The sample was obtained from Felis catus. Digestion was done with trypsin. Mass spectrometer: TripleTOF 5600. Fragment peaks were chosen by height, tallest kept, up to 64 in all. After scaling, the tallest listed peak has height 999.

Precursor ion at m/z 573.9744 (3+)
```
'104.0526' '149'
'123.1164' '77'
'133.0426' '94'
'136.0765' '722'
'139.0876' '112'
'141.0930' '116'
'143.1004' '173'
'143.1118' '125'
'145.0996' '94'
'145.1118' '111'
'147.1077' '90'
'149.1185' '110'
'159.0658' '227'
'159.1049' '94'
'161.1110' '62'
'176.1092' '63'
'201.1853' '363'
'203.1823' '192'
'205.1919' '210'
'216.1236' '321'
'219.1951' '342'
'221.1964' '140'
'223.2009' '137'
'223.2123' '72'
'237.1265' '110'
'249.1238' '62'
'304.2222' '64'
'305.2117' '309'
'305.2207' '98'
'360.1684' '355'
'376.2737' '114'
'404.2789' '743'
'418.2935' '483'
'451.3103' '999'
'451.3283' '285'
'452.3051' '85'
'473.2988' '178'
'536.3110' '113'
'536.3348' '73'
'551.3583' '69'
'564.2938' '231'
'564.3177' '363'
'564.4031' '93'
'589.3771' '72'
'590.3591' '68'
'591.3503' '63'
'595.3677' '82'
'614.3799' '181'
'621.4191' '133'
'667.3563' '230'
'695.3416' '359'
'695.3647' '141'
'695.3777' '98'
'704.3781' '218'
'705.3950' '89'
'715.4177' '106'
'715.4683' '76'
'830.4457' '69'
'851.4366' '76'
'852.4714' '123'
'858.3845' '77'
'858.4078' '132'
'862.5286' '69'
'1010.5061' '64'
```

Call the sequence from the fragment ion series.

At charge 3+, a precursor m/z of 573.9744 gives a neutral mass of 1718.901 Da.

y fragments, read from the C-terminus, starting with one water and one proton (19.018):
y1 451.3103: +432.2925 = K(+304.21)
y2 614.3799: +163.0696 = Y
y3 715.4177: +101.0378 = T
Interval from the last y ion to the full peptide (MH+): 1004.49 = unidentified residues

b-ion ladder, read starting at the N-terminus, from a single proton (1.007):
b1 404.2789: +403.2716 = V with the terminal +304.21
b2 564.3177: +160.0388 = C(+57.02)
b3 695.3416: +131.0239 = M
b4 858.4078: +163.0662 = Y

Between the cleavages of b 858.4078 and y 715.4177, by the precursor mass: 147.09 = F

The sequence assigned to this spectrum is [iTRAQ8plex]-VC[Carbamidomethyl]MYFTYK[iTRAQ8plex], and its computed mass is 1718.899 Da.

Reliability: 0.99
Fragment matches: 104.0526 (immonium M), 133.0426 (immonium C(cam)), 136.0765 (immonium Y), 305.2117 (cleaved tag), 404.2789 (b1), 451.3103 (y1), 536.3110 (a2), 564.3177 (b2), 614.3799 (y2), 667.3563 (a3), 695.3416 (b3), 715.4177 (y3), 858.4078 (b4)